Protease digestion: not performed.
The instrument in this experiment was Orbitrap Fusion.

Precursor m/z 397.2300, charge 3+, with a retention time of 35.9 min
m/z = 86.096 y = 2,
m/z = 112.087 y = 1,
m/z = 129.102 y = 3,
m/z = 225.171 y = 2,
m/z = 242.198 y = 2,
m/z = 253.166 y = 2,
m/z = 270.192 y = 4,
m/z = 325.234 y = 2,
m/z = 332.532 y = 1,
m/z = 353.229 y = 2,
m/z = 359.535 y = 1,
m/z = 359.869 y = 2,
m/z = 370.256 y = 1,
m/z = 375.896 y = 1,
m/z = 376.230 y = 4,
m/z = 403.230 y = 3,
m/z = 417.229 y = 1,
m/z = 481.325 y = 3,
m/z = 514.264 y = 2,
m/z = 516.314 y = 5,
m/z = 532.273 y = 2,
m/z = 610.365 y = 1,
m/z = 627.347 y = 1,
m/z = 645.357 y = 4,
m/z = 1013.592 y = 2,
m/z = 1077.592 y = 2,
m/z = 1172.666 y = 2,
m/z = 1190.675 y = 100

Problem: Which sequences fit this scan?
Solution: RLM[Oxidation]KELRDI (98%)

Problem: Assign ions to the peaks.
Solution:
immonium L/I	86.096
immonium R-NH3	112.087
a2	242.198
b2-NH3	253.166
b2	270.192
b3-CH4SO	353.229
precursor-CH4SO+++	375.896
y3	403.230
b3	417.229
b4-CH4SO	481.325
y4	516.314
b5-CH4SO	610.365
y5-H2O	627.347
y5	645.357

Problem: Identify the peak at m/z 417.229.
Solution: The m/z 417.229 peak is b3, meaning the first 3 residues (RLM), charge 1+.

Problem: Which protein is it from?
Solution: Ubiquitin-conjugating enzyme E2 Q1 (UBE2Q1, Q7Z7E8), residues 255 to 263; it is shared, with other genes numbering 1.